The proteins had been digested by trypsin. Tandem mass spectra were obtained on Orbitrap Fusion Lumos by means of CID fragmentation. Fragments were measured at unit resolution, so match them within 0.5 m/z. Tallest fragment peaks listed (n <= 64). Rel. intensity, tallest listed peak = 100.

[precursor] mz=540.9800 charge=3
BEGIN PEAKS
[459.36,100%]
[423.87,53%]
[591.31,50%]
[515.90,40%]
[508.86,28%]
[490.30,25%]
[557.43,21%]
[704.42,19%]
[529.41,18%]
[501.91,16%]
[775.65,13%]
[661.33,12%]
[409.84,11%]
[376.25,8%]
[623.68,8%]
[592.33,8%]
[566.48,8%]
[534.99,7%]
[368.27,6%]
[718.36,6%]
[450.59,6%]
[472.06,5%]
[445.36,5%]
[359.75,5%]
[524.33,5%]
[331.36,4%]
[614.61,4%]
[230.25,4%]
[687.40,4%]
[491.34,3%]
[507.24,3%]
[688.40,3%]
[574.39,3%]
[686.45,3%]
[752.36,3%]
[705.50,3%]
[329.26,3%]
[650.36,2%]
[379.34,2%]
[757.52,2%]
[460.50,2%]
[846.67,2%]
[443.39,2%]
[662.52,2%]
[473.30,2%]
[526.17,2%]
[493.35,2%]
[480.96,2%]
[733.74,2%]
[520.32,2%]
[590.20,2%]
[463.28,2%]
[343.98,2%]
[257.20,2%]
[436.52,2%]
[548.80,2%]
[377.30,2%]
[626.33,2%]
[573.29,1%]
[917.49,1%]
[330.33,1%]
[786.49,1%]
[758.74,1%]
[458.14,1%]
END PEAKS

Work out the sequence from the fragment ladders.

Precursor record: m/z 540.9800 | charge 3+ | neutral mass 1619.918 Da.

y series read C-terminus first; origin at water plus a proton (19.018):
y1 376.25: +357.23 = K(+229.16)
y2 490.30: +114.05 = N
y3 591.31: +101.01 = T
y4 704.42: +113.11 = L/I
y5 775.65: +71.23 = A
Intact peptide (MH+) less the final y ion: 845.28 = unidentified residues

b series read N-terminus first; origin at a proton (1.007):
b2 524.33: +523.32 = a gap that may be F + F, or F + M(+15.99), or M + Y, or M(+15.99) + M(+15.99), after taking off the terminal +229.16 (this step gives no order)
b3 661.33: +137.00 = H
b4 718.36: +57.03 = G
b6 917.49: +199.13 = a gap that may be A + Q (this step gives no order)

The complement of y 775.65 lies 127.92 from b 718.36: Q

These steps get as far as [523.32 Da]HGQALTNK[+229.1629], leaving the gaps open. Any L could be I.

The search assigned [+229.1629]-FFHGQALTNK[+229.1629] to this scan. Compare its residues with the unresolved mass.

523.32 = [+229.1629]-FF (calculated 523.300)
The peptide's calculated mass is 1619.919 Da.

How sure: secure
Assigned peaks:
376.25  y1
490.30  y2
591.31  y3
704.42  y4
775.65  y5
524.33  b2
661.33  b3
718.36  b4
359.75  b4++
423.87  b5++
917.49  b6
459.36  b6++
515.90  b7++
566.48  b8++
686.45  y4-H2O
687.40  y4-NH3
557.43  b8-H2O++
409.84  y9-H2O+++ or y9-NH3+++
491.34  y2 13C
592.33  y3 13C
662.52  b3 13C
705.50  y4 13C